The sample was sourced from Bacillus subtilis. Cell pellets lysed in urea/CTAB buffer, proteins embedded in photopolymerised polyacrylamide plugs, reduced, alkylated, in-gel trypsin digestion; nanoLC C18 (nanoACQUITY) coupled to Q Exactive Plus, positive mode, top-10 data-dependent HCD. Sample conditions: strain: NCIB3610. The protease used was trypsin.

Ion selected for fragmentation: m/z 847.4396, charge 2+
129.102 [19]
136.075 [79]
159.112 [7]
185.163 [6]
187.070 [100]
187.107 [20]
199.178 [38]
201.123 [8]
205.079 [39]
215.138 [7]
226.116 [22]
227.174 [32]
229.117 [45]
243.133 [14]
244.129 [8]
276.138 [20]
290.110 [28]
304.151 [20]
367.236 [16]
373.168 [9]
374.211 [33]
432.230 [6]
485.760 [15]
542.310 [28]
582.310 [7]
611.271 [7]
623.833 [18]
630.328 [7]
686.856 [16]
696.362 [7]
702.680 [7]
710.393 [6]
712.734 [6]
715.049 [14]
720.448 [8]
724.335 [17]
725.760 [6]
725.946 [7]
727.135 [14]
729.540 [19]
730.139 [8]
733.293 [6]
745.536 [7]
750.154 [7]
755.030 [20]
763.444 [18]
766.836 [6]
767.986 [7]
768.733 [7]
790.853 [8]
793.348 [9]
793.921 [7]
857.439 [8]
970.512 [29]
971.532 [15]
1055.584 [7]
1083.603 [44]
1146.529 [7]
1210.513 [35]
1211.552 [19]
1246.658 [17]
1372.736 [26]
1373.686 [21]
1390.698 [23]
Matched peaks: 205.079 is y2; 304.151 is y3; 611.271 is y6; 724.335 is y7; 227.174 is b2; 374.211 is b3; 970.512 is b8; 485.760 is b8++; 1083.603 is b9; 542.310 is b9++; 1246.658 is b10; 623.833 is b10++; 1390.698 is b12; 187.070 is y2-H2O; 373.168 is y4-H2O; 1372.736 is b12-H2O; 1373.686 is b12-NH3; 686.856 is b12-H2O++; 199.178 is a2; 159.112 is internal-SV-CO; 187.107 is internal-SV; 201.123 is internal-VE-CO; 215.138 is internal-LE-CO; 226.116 is internal-GSV-H2O; 229.117 is internal-VE; 243.133 is internal-LE; 244.129 is internal-GSV; 582.310 is internal-PLEEL; 136.075 is immonium Y
Sequences that fit: {"IIM(ox)KPLEELYGSVEG": "confident, 99%"}
Mods: oxidation on M3; Molecular formula: C76H124N16O25S; Calculated mass: 1692.8644 Da; Precursor error: +0.1 ppm; Share of listed intensity explained: 65%; Backbone bonds with an ion: 7 of 14; Protein match: UPF0342 protein YheA (yheA, O07542); Taxon: Bacillus subtilis; Precursor neutral mass: 1692.865 Da